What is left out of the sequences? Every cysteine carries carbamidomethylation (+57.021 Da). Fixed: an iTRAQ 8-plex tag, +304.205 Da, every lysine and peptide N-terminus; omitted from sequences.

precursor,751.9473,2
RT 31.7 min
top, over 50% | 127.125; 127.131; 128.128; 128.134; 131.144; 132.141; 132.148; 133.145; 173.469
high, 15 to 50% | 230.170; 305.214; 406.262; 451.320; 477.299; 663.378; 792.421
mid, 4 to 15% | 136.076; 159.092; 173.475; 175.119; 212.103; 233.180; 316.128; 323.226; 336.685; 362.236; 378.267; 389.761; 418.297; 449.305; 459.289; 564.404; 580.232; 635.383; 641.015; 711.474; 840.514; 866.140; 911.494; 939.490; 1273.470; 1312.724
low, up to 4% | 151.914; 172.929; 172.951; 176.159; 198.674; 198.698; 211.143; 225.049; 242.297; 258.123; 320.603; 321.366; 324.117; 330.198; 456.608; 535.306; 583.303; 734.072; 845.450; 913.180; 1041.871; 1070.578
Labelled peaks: {"y1": 451.32, "y2": 564.40, "y3": 711.47, "y4": 840.51, "b1": 406.26, "b2": 477.30, "b3": 663.38, "b4": 792.42, "b5": 939.49, "b2-H2O": 459.29, "a1": 378.27, "a2": 449.31, "a3": 635.38, "a5": 911.49, "Imm-W": 159.09, "cleaved tag": 305.21}
Proposed sequence: TAWEFLK
Probability: 99%
Other possibilities: none found
Modifications: only the fixed ones | Formula: C58[13C]14H111N15[15N]2O17 | Calculated monoisotopic mass: 1501.8754 Da | Mass error: +3.1 ppm | Share of listed intensity explained: 21% | Bond coverage: 6 of 6 | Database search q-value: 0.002 | Species: Saccharomyces cerevisiae | Precursor neutral mass: 1501.880 Da

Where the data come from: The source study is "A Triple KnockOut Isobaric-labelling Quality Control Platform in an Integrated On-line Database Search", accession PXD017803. The material is from Saccharomyces cerevisiae. Proteins were subjected to digestion with trypsin. For these spectra the fragmentation method was HCD.